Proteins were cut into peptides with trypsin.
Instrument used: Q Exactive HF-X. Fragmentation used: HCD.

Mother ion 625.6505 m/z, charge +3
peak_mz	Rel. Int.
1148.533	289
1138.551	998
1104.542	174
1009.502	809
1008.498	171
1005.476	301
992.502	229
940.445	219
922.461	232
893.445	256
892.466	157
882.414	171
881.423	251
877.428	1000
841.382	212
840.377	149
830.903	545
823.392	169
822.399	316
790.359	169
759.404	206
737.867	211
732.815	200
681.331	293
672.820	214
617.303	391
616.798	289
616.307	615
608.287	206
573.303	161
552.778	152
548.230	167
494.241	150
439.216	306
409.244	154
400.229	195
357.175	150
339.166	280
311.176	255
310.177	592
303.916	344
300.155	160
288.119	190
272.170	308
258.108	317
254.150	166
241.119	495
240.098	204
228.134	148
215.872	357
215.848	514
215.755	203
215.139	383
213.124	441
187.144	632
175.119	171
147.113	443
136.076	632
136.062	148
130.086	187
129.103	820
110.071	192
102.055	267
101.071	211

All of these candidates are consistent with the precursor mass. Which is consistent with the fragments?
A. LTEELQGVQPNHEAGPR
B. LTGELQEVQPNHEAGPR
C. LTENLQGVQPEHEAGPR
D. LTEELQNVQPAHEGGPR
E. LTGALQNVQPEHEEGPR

Candidate B. Matching b and y ions: 11 for A, 14 for B, 6 for C, 5 for D and 5 for E.

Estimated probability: 0.99
Assigned peaks: [(877.428, "y8"), (187.144, "a2"), (830.903, "y15++"), (617.303, "y11++"), (215.139, "b2"), (258.108, "int. EAG"), (822.399, "y15-NH3++"), (272.170, "y2"), (439.216, "y8++"), (1005.476, "y9"), (681.331, "y12++"), (339.166, "int. QEV-H2O"), (102.055, "imm. E"), (881.423, "y16++"), (672.820, "y12-NH3++"), (737.867, "y13++"), (101.071, "imm. Q"), (608.287, "y11-H2O++"), (240.098, "int. EAG-H2O"), (400.229, "y4"), (110.071, "imm. H"), (288.119, "int. TGE"), (1104.542, "y10"), (175.119, "y1"), (254.150, "b3-H2O"), (300.155, "int. GEL"), (552.778, "y10++"), (494.241, "y9-H2O++"), (357.175, "int. QEV")]